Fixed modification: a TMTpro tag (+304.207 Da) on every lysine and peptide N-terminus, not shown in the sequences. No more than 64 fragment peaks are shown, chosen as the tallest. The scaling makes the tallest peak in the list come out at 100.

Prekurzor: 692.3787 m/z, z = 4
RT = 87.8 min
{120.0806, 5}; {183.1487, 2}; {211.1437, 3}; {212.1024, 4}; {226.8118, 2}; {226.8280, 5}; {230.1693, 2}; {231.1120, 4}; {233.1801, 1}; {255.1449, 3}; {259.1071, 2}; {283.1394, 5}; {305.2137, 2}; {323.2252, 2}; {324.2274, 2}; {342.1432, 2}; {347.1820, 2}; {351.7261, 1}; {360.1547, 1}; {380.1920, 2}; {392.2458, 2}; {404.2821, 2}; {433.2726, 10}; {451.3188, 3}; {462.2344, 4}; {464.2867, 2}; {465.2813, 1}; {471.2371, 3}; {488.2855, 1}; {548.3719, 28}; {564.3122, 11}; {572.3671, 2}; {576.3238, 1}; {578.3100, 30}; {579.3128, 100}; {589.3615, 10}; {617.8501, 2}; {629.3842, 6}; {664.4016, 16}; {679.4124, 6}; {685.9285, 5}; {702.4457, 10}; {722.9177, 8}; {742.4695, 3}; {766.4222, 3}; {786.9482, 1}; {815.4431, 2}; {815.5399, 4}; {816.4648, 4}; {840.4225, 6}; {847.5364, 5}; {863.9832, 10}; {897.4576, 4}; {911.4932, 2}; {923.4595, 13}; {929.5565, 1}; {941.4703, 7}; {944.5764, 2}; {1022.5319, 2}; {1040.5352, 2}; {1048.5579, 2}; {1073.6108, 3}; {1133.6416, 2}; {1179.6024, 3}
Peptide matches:
1) QMEFTVPGGAPITGFLHMPK [99%]
Modifications: only the fixed ones | Calculated monoisotopic mass: 2765.4894 Da | Precursor error: -1.3 ppm | Share of listed intensity explained: 35% | Bond coverage: 14 of 19 | Observed mass: 2765.486 Da | Residues the ladder does not order: E3-F4, P7-G8, G9-A10, P11-I12, G14-F15
Ion assignments: y(2)+ (548.3719); b(5)-H2O+ (923.4595); b(2)+ (564.3122); y(14)++ (863.9832); b(1)+ (433.2726); y(10)++ (722.9177); b(5)+ (941.4703); y(3)+ (679.4124); b(4)+ (840.4225); immonium F (120.0806); PGGA internal (283.1394); PGG internal (212.1024); y(4)+ (816.4648); y(1)+ (451.3188); y(7)+ (1133.6416); y(8)++ (617.8501); b(6)+ (1040.5352); cleaved tag (305.2137); b(6)-H2O+ (1022.5319); PGGAP internal (380.1920); y(14)+++ (576.3238); y(12)++ (786.9482); y(5)++ (465.2813); y(5)+ (929.5565)

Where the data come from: Peptides were produced with trypsin as the protease. Instrument for these spectra: Orbitrap Fusion Lumos.